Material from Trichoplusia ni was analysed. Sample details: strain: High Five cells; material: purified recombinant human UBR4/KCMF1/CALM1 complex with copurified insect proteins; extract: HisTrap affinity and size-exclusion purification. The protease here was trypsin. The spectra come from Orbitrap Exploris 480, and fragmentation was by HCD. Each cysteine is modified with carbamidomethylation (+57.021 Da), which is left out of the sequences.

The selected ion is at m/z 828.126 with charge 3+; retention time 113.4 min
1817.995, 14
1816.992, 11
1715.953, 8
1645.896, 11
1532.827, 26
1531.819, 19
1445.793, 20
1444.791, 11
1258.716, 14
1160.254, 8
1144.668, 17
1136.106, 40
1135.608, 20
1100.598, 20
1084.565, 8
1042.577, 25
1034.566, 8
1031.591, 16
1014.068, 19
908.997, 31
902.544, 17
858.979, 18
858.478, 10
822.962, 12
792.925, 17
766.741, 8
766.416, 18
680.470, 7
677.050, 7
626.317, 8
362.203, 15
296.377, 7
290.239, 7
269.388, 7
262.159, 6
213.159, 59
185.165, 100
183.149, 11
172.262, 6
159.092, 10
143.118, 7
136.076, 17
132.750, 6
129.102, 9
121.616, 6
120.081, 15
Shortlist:
1. LVADGPITALSWNLEGTRLLTGGK (prob. 0.99)
PTMs: none
Calculated monoisotopic mass: 2481.3591 Da
Backbone bonds with an ion: 13 of 23
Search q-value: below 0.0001
Source protein: DmX-like protein 2 isoform X1 (LOC113503468, A0A7E5WLM7)
Species: Trichoplusia ni
Neutral mass: 2481.356 Da
Annotation:
y1-H2O 129.102
imm W 159.092
a2 185.165
b2 213.159
y4 362.203
y14^2 766.416
y15^2 822.962
y16^2 858.478
y16^2 iso1 858.979
y9 902.544
y17^2 908.997
y19^2 1014.068
y10 1031.591
y20^2 1042.577
y22^2 1135.608
y22^2 iso1 1136.106
y11 1144.668
y12 1258.716
y13 1444.791
y14 1531.819
y14 iso1 1532.827
y16 1715.953
y17 1816.992
y17 iso1 1817.995